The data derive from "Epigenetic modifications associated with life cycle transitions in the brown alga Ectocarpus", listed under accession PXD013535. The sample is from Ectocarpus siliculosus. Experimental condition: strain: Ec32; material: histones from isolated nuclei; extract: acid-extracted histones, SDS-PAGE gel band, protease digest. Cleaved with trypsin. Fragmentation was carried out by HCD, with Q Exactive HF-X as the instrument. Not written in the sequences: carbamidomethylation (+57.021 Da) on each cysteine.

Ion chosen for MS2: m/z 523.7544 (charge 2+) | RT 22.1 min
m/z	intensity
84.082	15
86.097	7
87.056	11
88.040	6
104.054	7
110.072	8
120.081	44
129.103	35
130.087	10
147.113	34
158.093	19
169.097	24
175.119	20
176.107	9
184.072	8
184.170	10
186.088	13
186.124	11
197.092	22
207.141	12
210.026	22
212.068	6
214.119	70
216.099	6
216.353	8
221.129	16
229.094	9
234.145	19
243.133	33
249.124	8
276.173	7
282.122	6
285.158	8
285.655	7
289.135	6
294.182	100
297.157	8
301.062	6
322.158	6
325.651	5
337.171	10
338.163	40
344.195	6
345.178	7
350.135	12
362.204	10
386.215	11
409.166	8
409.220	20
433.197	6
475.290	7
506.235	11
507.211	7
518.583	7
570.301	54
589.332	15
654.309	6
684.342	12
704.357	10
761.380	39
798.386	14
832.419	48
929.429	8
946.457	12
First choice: FTNNPSPNR (prob. 98%)
Formula: C44H67N15O15; Mass error: +0.1 ppm; Backbone bonds with an ion: 5 of 8; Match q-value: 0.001; Source protein: Uncharacterized protein (Esi_0017_0063, D7FMJ9); Species: Ectocarpus siliculosus; Order not fixed by the main ion series: F1-T2, P5-S6, P7-N8
Marked peaks: N immonium (87.056), F immonium (120.081), y_1-NH3+ (158.093), y_1+ (175.119), a_2+ (221.129), b_2+ (249.124), y_5++ (285.655), y_3+ (386.215), y_5+ (570.301), y_6+ (684.342), y_7+ (798.386)